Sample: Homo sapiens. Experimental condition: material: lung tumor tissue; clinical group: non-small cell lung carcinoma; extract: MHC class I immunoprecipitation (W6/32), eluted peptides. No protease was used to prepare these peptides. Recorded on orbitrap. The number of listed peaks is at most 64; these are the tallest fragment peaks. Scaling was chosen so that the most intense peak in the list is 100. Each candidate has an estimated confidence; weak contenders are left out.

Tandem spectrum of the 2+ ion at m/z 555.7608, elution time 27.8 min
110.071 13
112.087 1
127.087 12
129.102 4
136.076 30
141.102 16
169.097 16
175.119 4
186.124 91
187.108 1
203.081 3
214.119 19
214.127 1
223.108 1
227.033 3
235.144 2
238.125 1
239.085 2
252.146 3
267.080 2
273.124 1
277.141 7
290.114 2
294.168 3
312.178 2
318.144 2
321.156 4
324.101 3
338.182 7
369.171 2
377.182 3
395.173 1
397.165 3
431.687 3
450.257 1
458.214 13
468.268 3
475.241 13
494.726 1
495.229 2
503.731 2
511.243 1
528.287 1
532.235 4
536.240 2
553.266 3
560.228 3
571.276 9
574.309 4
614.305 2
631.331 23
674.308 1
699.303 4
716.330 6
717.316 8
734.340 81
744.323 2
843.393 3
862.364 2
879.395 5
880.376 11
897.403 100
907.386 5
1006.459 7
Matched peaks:
* 338.182 = y2 +RY
* 475.241 = y3 +H
* 574.309 = y4 +V
* 631.331 = y5 +G
* 734.340 = y6 +C
* 897.403 = y7 +Y
* 214.119 = b2 +NV
* 377.182 = b3 +Y
* 321.156 = y2-NH3
* 458.214 = y3-NH3
* 614.305 = y5-NH3
* 717.316 = y6-NH3
* 880.376 = y7-NH3
* 186.124 = a2
* 239.085 = internal YC-CO
* 267.080 = internal YC
* 294.168 = internal HR
* 324.101 = internal YCG
* 397.165 = internal CGVH
* 450.257 = internal GVHR
* 110.071 = H immonium
* 112.087 = R-NH3 immonium
* 136.076 = Y immonium
Call: NVYCGVHRY
Estimated confidence: very strong, 99%
Modified residues: none; Calculated monoisotopic mass: 1109.5076 Da; Share of listed intensity explained: 74%; Backbone bonds with an ion: 6 of 8; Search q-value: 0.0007; Species: Homo sapiens; Residues the ladder does not order: N1-V2, R8-Y9